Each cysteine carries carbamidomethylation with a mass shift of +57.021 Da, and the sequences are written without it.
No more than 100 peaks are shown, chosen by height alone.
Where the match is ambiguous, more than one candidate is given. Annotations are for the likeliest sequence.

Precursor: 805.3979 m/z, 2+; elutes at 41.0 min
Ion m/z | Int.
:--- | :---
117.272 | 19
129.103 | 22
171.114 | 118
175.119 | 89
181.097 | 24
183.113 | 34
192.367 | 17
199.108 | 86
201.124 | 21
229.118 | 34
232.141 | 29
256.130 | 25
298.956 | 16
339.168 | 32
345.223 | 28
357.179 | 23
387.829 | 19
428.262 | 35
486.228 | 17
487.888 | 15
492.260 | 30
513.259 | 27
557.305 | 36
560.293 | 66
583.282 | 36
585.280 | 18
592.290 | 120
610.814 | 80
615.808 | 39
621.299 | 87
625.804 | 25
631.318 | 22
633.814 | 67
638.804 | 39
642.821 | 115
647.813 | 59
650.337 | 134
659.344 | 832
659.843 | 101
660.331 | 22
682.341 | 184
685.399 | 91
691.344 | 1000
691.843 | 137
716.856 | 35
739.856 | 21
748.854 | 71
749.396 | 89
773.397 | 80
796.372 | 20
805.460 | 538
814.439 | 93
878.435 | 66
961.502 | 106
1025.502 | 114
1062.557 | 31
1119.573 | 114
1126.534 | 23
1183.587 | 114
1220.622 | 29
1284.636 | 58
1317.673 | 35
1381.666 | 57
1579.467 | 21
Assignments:
* 691.344 = y_12++
* 659.344 = y_12-CH4SO++
* 682.341 = y_12-H2O++
* 691.843 = y_12++ 13C
* 592.290 = y_10++
* 171.114 = internal-IG
* 642.821 = y_11++
* 1183.587 = y_10
* 1025.502 = y_8
* 1119.573 = y_10-CH4SO
* 961.502 = y_8-CH4SO
* 659.843 = y_12-CH4SO++ 13C
* 814.439 = y_7-CH4SO
* 685.399 = y_6-CH4SO
* 175.119 = y_1
* 749.396 = y_6
* 621.299 = y_5
* 199.108 = internal-PT
* 610.814 = y_11-CH4SO++
* 773.397 = prec-CH4SO++
* 748.854 = y_13++
* 633.814 = y_11-H2O++
* 878.435 = y_7
* 560.293 = y_10-CH4SO++
* 1284.636 = y_11
* 1381.666 = y_12
* 557.305 = y_5-CH4SO
* 583.282 = y_10-H2O++
* 428.262 = y_4-CH4SO
* 1317.673 = y_12-CH4SO
* 716.856 = y_13-CH4SO++
* 229.118 = b_2
* 1062.557 = y_9-CH4SO
* 492.260 = y_4
* 232.141 = y_2
* 1220.622 = y_11-CH4SO
* 345.223 = y_3
* 513.259 = y_8++
* 256.130 = internal-PTG
* 181.097 = internal-PT-H2O
* 1126.534 = y_9
* 357.179 = internal-PTGT
* 739.856 = y_13-H2O++
* 201.124 = a_2
* 585.280 = b_6
Candidate: LDPTGTFEKEM[Oxidation]IGR
Confidence: secure
Not ruled out: none
PTMs: oxidation on M11
Formula: C69H112N18O24S
Intensity explained: 81%
Backbone bonds with an ion: 13 of 13
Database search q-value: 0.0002
Species: Homo sapiens
Observed mass: 1608.781 Da

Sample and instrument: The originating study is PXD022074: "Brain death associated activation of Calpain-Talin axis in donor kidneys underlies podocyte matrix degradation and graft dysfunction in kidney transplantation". The sample comes from Homo sapiens. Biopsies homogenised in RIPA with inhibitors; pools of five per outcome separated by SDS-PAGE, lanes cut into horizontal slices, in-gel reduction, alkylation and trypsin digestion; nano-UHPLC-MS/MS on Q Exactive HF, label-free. Experimental condition: run type: fraction series; material: kidney cortex biopsy, pooled; fraction: gel slice 17. Digestion protease: trypsin. Analysis was carried out on Q Exactive HF.